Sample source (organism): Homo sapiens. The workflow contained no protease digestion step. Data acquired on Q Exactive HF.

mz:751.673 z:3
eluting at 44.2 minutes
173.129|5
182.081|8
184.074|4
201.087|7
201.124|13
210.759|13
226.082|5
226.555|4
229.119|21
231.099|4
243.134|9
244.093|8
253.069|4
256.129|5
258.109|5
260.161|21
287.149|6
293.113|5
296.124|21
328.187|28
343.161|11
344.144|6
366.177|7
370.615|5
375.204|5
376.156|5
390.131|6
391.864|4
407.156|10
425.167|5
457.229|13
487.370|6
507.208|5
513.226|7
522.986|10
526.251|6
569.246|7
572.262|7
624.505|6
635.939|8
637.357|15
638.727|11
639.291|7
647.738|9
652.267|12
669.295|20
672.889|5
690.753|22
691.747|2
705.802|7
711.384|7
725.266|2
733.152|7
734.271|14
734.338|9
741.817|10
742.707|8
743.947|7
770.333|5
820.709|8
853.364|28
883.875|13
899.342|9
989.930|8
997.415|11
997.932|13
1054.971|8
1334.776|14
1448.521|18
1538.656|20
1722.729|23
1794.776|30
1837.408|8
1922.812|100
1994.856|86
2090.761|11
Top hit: VEHGFETASHEGEAGPSAEALQ (0.90)
Modifications: none
Molecular formula: C95H141N27O37
Calculated monoisotopic mass: 2251.9982 Da
Explained intensity: 27%
Bond coverage: 7 of 21
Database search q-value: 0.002
Organism: Homo sapiens
Order not fixed by the main ion series: V1-E2, G4-E13, A14-G15, P16-S17, A18-E19, L21-Q22
Assigned peaks:
201.124: a2
229.119: b2
243.134: y2-NH3
256.129: internal PSA
258.109: internal GEA
260.161: y2
366.177: b3
639.291: y13-H2O(2+)
705.802: b13(2+)
997.415: b20(2+)
1538.656: b15
1722.729: b17
1922.812: b19